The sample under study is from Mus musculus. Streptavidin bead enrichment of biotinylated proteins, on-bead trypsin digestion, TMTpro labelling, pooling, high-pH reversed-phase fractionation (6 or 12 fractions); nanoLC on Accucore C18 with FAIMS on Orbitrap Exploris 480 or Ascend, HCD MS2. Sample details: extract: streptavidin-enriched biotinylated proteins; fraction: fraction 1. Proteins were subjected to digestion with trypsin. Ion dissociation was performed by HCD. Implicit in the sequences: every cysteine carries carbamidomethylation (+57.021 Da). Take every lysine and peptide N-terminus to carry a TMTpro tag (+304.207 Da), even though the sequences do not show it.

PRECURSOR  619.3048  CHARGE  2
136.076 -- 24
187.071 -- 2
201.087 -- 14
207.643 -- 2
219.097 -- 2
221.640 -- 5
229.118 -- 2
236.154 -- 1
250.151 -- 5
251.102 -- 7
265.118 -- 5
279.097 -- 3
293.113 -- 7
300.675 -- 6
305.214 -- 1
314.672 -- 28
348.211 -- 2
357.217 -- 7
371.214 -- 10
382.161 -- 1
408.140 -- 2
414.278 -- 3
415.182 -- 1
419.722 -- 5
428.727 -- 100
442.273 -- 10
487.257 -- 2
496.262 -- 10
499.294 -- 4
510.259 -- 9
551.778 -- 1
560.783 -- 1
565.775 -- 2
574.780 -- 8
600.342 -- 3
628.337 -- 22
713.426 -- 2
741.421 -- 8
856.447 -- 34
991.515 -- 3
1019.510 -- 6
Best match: HGEIDYEA (0.99)
Mods: only the fixed ones | Monoisotopic mass: 1236.5947 Da | Mass error: +0.3 ppm | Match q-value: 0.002 | Termini: one end was not made by the enzyme
Peak assignments: 136.08: imm Y; 187.07: internal GE; 201.09: y2-H2O; 219.10: y2; 229.12: internal ID; 251.10: internal DY-CO; 265.12: internal YE-CO; 279.10: internal DY; 293.11: internal YE; 305.21: whole tag; 371.21: b4^2; 382.16: y3; 408.14: internal DYE; 414.28: a1; 415.18: internal GEID; 419.72: b5-H2O^2; 428.73: b5^2; 442.27: b1; 499.29: b2; 510.26: b6^2; 565.78: b7-H2O^2; 574.78: b7^2; 600.34: a3; 628.34: b3; 713.43: a4; 741.42: b4; 856.45: b5; 991.52: a6; 1019.51: b6